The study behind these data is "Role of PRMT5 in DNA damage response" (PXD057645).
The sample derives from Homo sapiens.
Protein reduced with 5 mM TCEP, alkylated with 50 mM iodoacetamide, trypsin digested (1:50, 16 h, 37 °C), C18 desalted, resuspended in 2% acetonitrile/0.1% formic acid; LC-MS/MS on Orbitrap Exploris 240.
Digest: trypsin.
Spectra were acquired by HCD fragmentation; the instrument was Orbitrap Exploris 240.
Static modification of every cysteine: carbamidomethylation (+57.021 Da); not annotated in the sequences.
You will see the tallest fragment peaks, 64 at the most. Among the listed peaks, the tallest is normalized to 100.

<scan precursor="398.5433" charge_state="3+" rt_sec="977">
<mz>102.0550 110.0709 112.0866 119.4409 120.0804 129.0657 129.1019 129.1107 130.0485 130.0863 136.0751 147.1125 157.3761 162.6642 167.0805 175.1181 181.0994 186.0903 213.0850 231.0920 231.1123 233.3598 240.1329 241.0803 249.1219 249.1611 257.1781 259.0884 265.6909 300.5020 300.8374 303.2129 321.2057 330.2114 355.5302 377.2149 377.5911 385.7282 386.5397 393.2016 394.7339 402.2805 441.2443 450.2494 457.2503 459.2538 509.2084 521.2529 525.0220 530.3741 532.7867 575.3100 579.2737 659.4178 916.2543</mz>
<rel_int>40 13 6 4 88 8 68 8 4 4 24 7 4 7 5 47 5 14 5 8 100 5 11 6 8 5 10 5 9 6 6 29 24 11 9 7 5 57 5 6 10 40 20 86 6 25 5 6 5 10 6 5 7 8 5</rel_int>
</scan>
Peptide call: EFEEEKVKR, probability 0.99
Modified residues: none | Elemental formula: C52H84N14O18 | Precursor mass error: -0.6 ppm | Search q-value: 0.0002 | Protein match: Structural maintenance of chromosomes protein 1A (SMC1A, Q14683) | Position in protein: 791-799 | Species: Homo sapiens | Observed mass: 1192.608 Da | Stretches of unproven order: none
Peaks accounted for: 102.06 (a1) | 112.09 (immonium R-NH3) | 120.08 (immonium F) | 175.12 (y1) | 249.12 (a2) | 257.18 (y4-NH3(2+)) | 265.69 (y4(2+)) | 303.21 (y2) | 321.21 (y5-H2O(2+)) | 330.21 (y5(2+)) | 355.53 (y8(3+)) | 385.73 (y6-H2O(2+)) | 394.73 (y6(2+)) | 402.28 (y3) | 450.25 (y7-H2O(2+)) | 459.25 (y7(2+)) | 530.37 (y4) | 532.79 (y8(2+)) | 659.42 (y5)